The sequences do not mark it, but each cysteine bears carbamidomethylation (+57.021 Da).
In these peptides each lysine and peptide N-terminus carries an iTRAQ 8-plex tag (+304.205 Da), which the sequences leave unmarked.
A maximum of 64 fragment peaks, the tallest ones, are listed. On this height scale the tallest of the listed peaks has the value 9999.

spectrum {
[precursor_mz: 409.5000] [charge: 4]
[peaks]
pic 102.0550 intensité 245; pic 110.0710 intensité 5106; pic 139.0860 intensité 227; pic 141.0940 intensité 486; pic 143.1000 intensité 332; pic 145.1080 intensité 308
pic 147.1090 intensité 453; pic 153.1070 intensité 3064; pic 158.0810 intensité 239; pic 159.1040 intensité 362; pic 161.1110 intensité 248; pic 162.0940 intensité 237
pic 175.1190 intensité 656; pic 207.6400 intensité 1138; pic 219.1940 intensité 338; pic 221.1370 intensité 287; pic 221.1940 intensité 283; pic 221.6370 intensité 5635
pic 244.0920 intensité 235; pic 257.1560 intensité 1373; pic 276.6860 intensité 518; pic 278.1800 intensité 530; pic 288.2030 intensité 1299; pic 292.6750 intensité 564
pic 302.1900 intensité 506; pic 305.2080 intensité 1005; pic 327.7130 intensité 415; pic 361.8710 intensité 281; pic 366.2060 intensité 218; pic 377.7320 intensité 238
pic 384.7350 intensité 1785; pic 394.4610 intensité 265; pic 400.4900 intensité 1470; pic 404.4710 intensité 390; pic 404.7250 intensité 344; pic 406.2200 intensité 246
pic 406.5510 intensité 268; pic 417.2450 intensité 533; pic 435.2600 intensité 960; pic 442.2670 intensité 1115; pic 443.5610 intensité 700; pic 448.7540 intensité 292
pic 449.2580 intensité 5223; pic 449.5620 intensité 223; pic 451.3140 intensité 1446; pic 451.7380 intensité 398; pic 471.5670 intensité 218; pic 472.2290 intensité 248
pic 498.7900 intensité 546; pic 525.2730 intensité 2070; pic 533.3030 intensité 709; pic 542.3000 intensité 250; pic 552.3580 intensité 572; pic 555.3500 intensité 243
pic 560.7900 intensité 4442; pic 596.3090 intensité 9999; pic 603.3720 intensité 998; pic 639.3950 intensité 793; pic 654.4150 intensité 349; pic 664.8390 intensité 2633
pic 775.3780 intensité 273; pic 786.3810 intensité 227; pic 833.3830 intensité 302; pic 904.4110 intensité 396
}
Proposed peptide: HLVNEVSTK (prob. 0.99)
PTMs: only the fixed ones
Chemical formula: C58[13C]14H123N19[15N]2O21
Theoretical neutral mass: 1633.9613 Da
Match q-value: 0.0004
Measured neutral mass: 1633.971 Da
Order taken from the database: none
Peak identities: 102.06 immonium E, 110.07 immonium H, 221.64 b1²⁺, 276.69 y2²⁺, 278.18 b2²⁺, 305.21 intact tag, 327.71 b3²⁺, 384.74 b4²⁺, 442.27 b1, 449.26 b5²⁺, 451.31 y1, 498.79 b6²⁺, 533.30 b7-H2O²⁺, 542.30 b7²⁺, 552.36 y2, 555.35 b2, 639.40 y3, 654.42 b3

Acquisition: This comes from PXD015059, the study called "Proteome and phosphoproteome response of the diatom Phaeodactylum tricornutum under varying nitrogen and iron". Species: Phaeodactylum tricornutum. Experimental condition: material: cells. The proteins were cleaved with trypsin. Data were collected on LTQ Orbitrap Velos.